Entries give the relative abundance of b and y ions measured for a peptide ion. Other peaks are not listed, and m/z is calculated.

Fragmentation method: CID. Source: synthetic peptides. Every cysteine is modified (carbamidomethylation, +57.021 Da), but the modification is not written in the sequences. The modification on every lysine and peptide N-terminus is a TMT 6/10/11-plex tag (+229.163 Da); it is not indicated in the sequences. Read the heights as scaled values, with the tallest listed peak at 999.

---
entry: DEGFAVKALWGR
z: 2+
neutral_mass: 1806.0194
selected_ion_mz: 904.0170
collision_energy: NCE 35
mz_array: [345.1971, 418.2197, 474.2397, 529.8372, 531.2612, 565.3558, 602.3409, 603.3502, 638.8687, 667.4008, 678.3297, 695.4108, 731.9221, 749.3668, 788.4504, 816.9611, 848.4351, 959.5988, 1058.6672, 1129.7043, 1205.6930, 1276.7727, 1333.7942, 1389.8142, 1462.8368, 1575.8936, 1632.9150]
intensity_array: [100, 50, 90, 10, 70, 20, 90, 80, 140, 270, 90, 150, 999, 110, 100, 120, 80, 110, 80, 90, 70, 80, 160, 60, 100, 20, 60]
ann: ["b1", "y3", "b2", "y7^2+", "b3", "y8^2+", "y5", "b7^2+", "b8^2+", "y10^2+", "b4", "b9^2+", "y11^2+", "b5", "b10^2+", "b11^2+", "b6", "y6", "y7", "y8", "b7", "y9", "y10", "b9", "y11", "b10", "b11"]

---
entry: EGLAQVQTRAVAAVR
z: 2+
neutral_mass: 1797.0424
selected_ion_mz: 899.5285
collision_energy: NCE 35
mz_array: [345.2245, 359.2128, 416.2343, 515.3300, 529.3184, 586.3671, 599.8544, 600.3555, 606.8485, 635.3729, 642.3671, 691.9013, 720.4257, 727.4199, 728.4140, 742.4683, 762.9384, 812.4726, 827.4824, 843.5159, 955.5410, 971.5745, 1056.5887, 1070.6429, 1212.6898, 1269.7386, 1283.7269, 1382.8226, 1439.8441, 1453.8324, 1524.8695, 1623.9380]
intensity_array: [12, 94, 82, 24, 118, 71, 12, 94, 24, 24, 47, 71, 999, 176, 165, 12, 364, 364, 118, 24, 82, 12, 24, 24, 35, 12, 24, 35, 35, 24, 35, 188]
ann: ["y3", "b1", "b2", "y5", "b3", "y6", "y11^2+", "b4", "b9^2+", "y12^2+", "b10^2+", "b11^2+", "y14^2+", "b12^2+", "b5", "y7", "b13^2+", "b14^2+", "b6", "y8", "b7", "y9", "b8", "y10", "b9", "y12", "b10", "y13", "y14", "b12", "b13", "b14"]

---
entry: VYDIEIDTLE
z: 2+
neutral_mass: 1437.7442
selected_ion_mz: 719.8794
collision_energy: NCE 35
mz_array: [261.1445, 477.2191, 492.3019, 590.3032, 607.3289, 832.4299, 849.4556, 962.5396, 1077.5665, 1178.6143, 1291.6982]
intensity_array: [45, 68, 23, 999, 204, 23, 182, 182, 68, 136, 23]
ann: ["y2", "y4", "b2", "y5", "b3", "y7", "b5", "b6", "b7", "b8", "b9"]

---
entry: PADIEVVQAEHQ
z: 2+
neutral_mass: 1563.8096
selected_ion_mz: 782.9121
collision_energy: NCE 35
mz_array: [284.1353, 398.2601, 413.1779, 484.2150, 513.2870, 612.2736, 619.8042, 626.3711, 709.8775, 711.3420, 755.4137, 810.4105, 854.4821, 939.4531, 953.5505, 1052.5371, 1081.6091, 1152.6462, 1167.5641, 1281.6888, 1418.7477]
intensity_array: [140, 30, 40, 70, 460, 50, 20, 70, 999, 110, 290, 50, 480, 30, 450, 280, 330, 260, 30, 799, 50]
ann: ["y2", "b2", "y3", "y4", "b3", "y5", "y11^2+", "b4", "b11^2+", "y6", "b5", "y7", "b6", "y8", "b7", "y9", "b8", "b9", "y10", "b10", "b11"]

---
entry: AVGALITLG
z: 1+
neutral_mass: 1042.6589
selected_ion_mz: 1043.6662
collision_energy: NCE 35
mz_array: [301.2073, 400.2757, 457.2972, 516.3392, 528.3343, 587.3763, 641.4184, 644.3978, 743.4662, 754.5024, 855.5501, 968.6342]
intensity_array: [30, 80, 90, 10, 250, 10, 679, 20, 100, 999, 689, 380]
ann: ["b1", "b2", "b3", "y5", "b4", "y6", "b5", "y7", "y8", "b6", "b7", "b8"]